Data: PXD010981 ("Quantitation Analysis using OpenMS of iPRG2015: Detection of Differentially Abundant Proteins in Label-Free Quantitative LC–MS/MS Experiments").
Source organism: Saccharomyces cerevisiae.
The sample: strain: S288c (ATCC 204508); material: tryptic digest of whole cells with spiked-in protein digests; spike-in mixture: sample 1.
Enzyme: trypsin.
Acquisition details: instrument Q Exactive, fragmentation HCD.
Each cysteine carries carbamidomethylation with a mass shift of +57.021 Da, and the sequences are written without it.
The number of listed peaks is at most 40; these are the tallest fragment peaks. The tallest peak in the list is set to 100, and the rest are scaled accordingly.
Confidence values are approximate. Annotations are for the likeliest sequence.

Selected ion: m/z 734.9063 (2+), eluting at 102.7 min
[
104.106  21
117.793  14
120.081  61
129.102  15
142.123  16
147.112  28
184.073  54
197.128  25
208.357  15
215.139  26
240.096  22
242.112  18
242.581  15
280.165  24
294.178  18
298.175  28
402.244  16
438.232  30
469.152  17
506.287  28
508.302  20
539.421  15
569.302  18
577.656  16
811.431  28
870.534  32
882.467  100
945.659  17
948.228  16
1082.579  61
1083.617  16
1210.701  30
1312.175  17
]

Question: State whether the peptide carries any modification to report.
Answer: Negative.

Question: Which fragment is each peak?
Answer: 120.081 [immonium F]; 129.102 [y1-H2O]; 147.112 [y1]; 197.128 [b2-H2O]; 215.139 [b2]; 294.178 [y2]; 298.175 [b3-H2O]; 569.302 [y4]; 811.431 [y6]; 882.467 [y7]; 1082.579 [y9]

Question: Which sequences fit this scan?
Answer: LTTASIALEQFFK
Certainty: confident, 99%
Runners-up: none

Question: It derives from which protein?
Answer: Superkiller protein 3 (SKI3, P17883), residues 1118 to 1130.